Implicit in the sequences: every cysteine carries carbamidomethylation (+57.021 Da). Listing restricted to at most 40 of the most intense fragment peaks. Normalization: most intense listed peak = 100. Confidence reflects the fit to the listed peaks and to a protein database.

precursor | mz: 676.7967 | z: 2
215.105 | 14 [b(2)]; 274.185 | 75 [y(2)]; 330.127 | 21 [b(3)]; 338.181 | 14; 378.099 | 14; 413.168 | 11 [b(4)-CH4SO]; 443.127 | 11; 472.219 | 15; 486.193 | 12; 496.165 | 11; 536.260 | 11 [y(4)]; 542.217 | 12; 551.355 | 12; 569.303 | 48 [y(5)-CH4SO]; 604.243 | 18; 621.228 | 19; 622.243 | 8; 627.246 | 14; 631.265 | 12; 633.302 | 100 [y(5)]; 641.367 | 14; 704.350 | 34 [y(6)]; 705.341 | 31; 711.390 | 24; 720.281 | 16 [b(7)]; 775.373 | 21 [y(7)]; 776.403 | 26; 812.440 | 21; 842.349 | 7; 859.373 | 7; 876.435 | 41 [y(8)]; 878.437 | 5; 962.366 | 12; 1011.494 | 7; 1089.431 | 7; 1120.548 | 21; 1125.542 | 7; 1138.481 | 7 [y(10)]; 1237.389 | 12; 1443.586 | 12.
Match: VDDM(+15.99)TAAPM(+15.99)DVR
Conf.: very high, 99%
Calculated monoisotopic mass: 1351.5748 Da
Share of listed intensity explained: 51%
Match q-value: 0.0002
Order not fixed by the main ion series: V1-D2, M9-D10, V11-R12

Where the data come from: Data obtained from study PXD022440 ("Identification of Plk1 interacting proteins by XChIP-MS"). The sample derives from Xenopus laevis. Conditions of this sample: material: chromatin immunoprecipitate from sperm nuclei replicated in egg extract; extract: formaldehyde cross-linked chromatin immunoprecipitation, in-gel tryptic digest. Proteins were digested with trypsin. MS/MS acquired on TripleTOF 4600.